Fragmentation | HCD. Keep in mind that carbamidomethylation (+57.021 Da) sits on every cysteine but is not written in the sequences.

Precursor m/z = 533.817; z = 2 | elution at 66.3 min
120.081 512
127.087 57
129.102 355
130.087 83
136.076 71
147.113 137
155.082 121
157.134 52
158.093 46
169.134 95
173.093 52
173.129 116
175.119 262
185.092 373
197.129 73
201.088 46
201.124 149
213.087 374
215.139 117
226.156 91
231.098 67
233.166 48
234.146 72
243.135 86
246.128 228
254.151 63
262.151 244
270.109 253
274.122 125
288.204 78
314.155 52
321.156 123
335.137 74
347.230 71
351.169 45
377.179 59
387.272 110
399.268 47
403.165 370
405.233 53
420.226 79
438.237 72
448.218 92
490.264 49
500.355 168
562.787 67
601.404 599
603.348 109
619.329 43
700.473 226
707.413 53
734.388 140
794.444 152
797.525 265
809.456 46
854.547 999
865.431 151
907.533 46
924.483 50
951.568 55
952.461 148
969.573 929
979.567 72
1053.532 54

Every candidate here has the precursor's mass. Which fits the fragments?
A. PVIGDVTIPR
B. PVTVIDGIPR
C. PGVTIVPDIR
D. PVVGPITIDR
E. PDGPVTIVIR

E
Matched b and y ions: 3 for A, 3 for B, 5 for C, 3 for D and 12 for E.

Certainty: 99%
Fragment ions: GP-CO internal 127.087; GP internal 155.082; y1-NH3 158.093; PV-CO internal 169.134; VT-CO internal 173.129; y1 175.119; a2 185.092; PV internal 197.129; VT internal 201.124; b2 213.087; TI internal 215.139; GPV internal 254.151; b3 270.109; y2 288.204; y3 387.272; y7²⁺ 399.268; b5-H2O 448.218; y4 500.355; y5 601.404; y6 700.473; y7 797.525; y8 854.547; y9-H2O 951.568; y9 969.573